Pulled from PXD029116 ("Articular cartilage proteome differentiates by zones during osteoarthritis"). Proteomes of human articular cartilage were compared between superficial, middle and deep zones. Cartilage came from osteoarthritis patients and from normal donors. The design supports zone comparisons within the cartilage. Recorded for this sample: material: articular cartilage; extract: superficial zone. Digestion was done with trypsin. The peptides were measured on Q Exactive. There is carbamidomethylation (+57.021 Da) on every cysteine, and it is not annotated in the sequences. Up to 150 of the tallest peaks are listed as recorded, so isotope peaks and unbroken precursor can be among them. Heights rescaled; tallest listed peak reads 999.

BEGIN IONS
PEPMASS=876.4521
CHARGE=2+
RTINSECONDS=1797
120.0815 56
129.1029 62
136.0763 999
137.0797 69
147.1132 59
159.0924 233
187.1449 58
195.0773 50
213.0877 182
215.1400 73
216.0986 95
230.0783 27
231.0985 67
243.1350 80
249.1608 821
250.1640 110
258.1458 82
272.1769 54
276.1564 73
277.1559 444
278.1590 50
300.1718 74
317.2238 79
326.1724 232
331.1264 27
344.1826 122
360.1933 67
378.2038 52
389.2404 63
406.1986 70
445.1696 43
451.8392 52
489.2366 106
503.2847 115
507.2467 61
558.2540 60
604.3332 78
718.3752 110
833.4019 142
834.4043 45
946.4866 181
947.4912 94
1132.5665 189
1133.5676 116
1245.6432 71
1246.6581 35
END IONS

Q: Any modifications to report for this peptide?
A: None to report.

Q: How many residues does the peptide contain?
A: 14 residues.

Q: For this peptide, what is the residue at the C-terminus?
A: It is lysine (K).

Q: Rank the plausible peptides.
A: YLETLWLDNTNLEK
Probability correct: 99%

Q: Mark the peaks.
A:
* 147.1132 = y1+
* 276.1564 = y2+
* 389.2404 = y3+
* 503.2847 = y4+
* 604.3332 = y5+
* 718.3752 = y6+
* 833.4019 = y7+
* 946.4866 = y8+
* 1132.5665 = y9+
* 1245.6432 = y10+
* 277.1559 = b2+
* 406.1986 = b3+
* 507.2467 = b4+
* 129.1029 = y1-H2O+
* 258.1458 = y2-H2O+
* 489.2366 = b4-H2O+
* 249.1608 = a2+
* 378.2038 = a3+
* 187.1449 = internal TL-CO
* 213.0877 = internal ET-H2O
* 215.1400 = internal TL
* 216.0986 = internal NT
* 230.0783 = internal DN
* 231.0985 = internal ET
* 243.1350 = internal LE
* 272.1769 = internal LW-CO
* 300.1718 = internal LW
* 326.1724 = internal LET-H2O
* 331.1264 = internal DNT
* 344.1826 = internal LET
* 445.1696 = internal DNTN
* 136.0763 = immonium Y
* 159.0924 = immonium W
* 137.0797 = immonium Y 13C
* 250.1640 = a2+ 13C
* 278.1590 = b2+ 13C
* 834.4043 = y7+ 13C
* 947.4912 = y8+ 13C
* 1133.5676 = y9+ 13C

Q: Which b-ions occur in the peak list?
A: b2, b3 and b4.